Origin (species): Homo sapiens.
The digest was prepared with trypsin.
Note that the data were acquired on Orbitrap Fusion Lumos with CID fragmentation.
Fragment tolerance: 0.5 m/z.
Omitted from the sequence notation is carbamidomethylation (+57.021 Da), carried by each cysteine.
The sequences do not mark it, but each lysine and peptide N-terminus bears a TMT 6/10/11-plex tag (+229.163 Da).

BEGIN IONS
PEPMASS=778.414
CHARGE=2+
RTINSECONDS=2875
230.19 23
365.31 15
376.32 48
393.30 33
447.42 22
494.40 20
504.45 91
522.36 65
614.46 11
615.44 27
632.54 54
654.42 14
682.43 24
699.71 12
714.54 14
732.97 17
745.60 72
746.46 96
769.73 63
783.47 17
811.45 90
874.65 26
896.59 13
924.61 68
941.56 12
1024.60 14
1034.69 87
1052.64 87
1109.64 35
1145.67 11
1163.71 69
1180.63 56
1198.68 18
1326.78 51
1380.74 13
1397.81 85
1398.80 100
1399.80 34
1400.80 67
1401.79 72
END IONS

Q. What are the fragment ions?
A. 376.32 y1, 447.42 y2, 504.45 y3, 632.54 y4, 745.60 y5, 874.65 y6, 1034.69 y7, 1163.71 y8, 393.30 b1, 522.36 b2, 682.43 b3, 811.45 b4, 924.61 b5, 1052.64 b6, 1109.64 b7, 1180.63 b8, 614.46 y4-18, 615.44 y4-17, 1145.67 y8-18, 365.31 a1, 494.40 a2, 654.42 a3, 783.47 a4, 896.59 a5, 1024.60 a6, 769.73 p-18^2

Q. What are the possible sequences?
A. YECELQGAK (almost certain, 99%)

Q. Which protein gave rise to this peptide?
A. Breast cancer metastasis-suppressor 1 (BRMS1, Q9HCU9), residues 134 to 142.